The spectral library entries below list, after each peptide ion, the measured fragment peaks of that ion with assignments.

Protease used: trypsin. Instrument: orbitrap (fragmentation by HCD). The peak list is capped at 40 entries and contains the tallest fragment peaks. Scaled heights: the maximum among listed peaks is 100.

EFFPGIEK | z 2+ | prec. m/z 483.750
BEGIN PEAKS
[102.055,7] a_1
[110.072,2]
[120.081,100] immonium F
[127.087,2] internal PG-CO
[129.103,6] y_1-H2O
[130.087,3] y_1-NH3
[136.076,2]
[143.118,3] internal GI-CO
[147.113,7] y_1
[155.082,18] internal PG
[171.113,3] internal GI
[175.120,1]
[186.092,2]
[191.119,2]
[204.103,3]
[217.134,2] internal FP-CO
[231.114,16]
[240.135,3]
[240.172,5]
[245.130,2] internal FP
[249.125,37] a_2
[258.146,11] y_2-H2O
[259.109,4] b_2-H2O
[267.150,2]
[268.167,11] internal PGI
[272.161,10] y_5 2+
[276.157,13] y_2
[277.119,6] b_2
[302.151,5] internal FPG
[369.215,4]
[387.240,3]
[389.242,4] y_3
[397.210,12] internal PGIE
[415.221,3]
[446.263,13] y_4
[525.307,3] y_5-H2O
[543.316,39] y_5
[601.367,1]
[690.384,9] y_6
[746.344,2]
END PEAKS
Confidence: firm

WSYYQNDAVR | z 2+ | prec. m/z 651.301
BEGIN PEAKS
[101.071,6] immonium Q
[120.081,5]
[129.103,9]
[130.066,41]
[132.082,13]
[136.076,99] immonium Y
[147.114,8]
[156.082,9]
[159.093,100] immonium W
[170.061,24]
[175.120,22] y_1
[181.098,16]
[183.114,5]
[200.141,14]
[201.103,5]
[201.125,5]
[223.109,14] internal SY-CO
[228.115,6]
[229.100,6]
[246.125,9] a_2
[248.162,5]
[251.104,6] internal SY
[256.110,9] b_2-H2O
[257.094,13]
[274.120,13] b_2
[275.105,6]
[292.131,27] internal YQ
[299.141,7]
[345.226,22] y_3
[392.162,8]
[419.173,5] b_3-H2O
[421.174,17]
[460.254,5] y_4
[574.299,19] y_5
[685.332,12] y_6-NH3
[702.357,33] y_6
[865.422,44] y_7
[928.470,5]
[1028.486,34] y_8
[1115.518,49] y_9
END PEAKS
Confidence: firm

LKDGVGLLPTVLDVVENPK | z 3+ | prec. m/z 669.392
BEGIN PEAKS
[120.081,42]
[129.102,82] y_1-H2O
[135.061,17]
[136.076,37]
[147.113,37] y_1
[159.092,18]
[169.134,27]
[171.113,62] internal GL
[181.097,49]
[187.108,29] internal DV-CO
[197.129,20]
[199.108,61] b_4-NH3 2+
[201.124,23] internal TV
[215.103,20] internal DV
[229.118,27] internal LD
[244.166,100] y_2
[280.166,26] internal PTV-H2O
[298.177,40] internal PTV
[328.187,31] internal VLD
[329.145,18] internal DGVG
[341.184,17] y_3-NH3
[358.209,46] y_3
[442.229,29] internal VVEN
[487.251,41] y_4
[526.286,21] internal PTVLD
[555.316,18]
[570.326,28] b_6
[586.320,57] y_5
[655.415,20] a_7
[683.409,69] b_7
[685.389,40] y_6
[768.504,17] a_8
[796.494,71] b_8
[800.416,87] y_7
[913.499,71] y_8
[976.585,19] b_10-H2O
[994.595,19] b_10
[1012.569,21] y_9
[1040.567,22]
[1210.667,19] y_11
END PEAKS
Confidence: firm

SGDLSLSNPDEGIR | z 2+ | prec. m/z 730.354
BEGIN PEAKS
[110.072,6]
[117.066,5] a_2
[120.081,15]
[129.103,9]
[136.076,10]
[145.062,19] b_2
[157.134,11]
[173.129,11] internal LS-CO
[175.120,27] y_1
[183.114,11] internal LS-H2O
[185.129,19]
[187.145,13]
[188.104,9]
[201.125,41] internal LS
[213.088,7] internal PD
[219.150,5]
[229.120,10] internal DL
[260.089,100] b_3
[284.198,5]
[302.100,8] internal DEG
[312.159,5]
[328.152,6]
[329.111,8]
[345.179,7] a_4
[345.226,16] y_3
[347.122,9]
[355.162,6] b_4-H2O
[373.174,10] b_4
[442.196,12] b_5-H2O
[460.207,10] b_5
[474.270,31] y_4
[600.303,5]
[669.323,8] y_6-NH3
[686.350,54] y_6
[783.371,5] y_7-NH3
[800.393,26] y_7
[887.428,84] y_8
[1000.510,45] y_9
[1087.545,68] y_10
[1200.626,6] y_11
END PEAKS
Confidence: firm

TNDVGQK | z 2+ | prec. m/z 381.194
BEGIN PEAKS
[101.071,14] immonium Q
[110.072,8]
[113.035,7]
[115.037,13]
[119.082,9]
[129.067,48]
[129.103,62] y_1-H2O
[130.087,27] y_1-NH3
[147.113,53] y_1
[169.062,7]
[171.077,21]
[181.061,8]
[186.088,21] internal GQ
[187.109,18] internal DV-CO
[188.103,10] a_2
[198.088,8] b_2-H2O
[199.073,15] b_2-NH3
[215.104,17] internal DV
[216.099,24] b_2
[230.078,20] internal ND
[240.135,13]
[257.162,14] y_2-H2O
[258.146,28] y_2-NH3
[275.173,16] y_2
[284.125,13]
[289.152,7]
[296.089,7]
[297.157,13]
[314.100,12] b_3-NH3
[315.168,27] y_3-NH3
[329.147,10] internal NDV
[331.126,19] b_3
[332.195,100] y_3
[367.163,21]
[385.174,14]
[431.263,43] y_4
[546.291,49] y_5
[626.282,8]
[643.307,31] y_6-NH3
[660.333,36] y_6
END PEAKS
Confidence: firm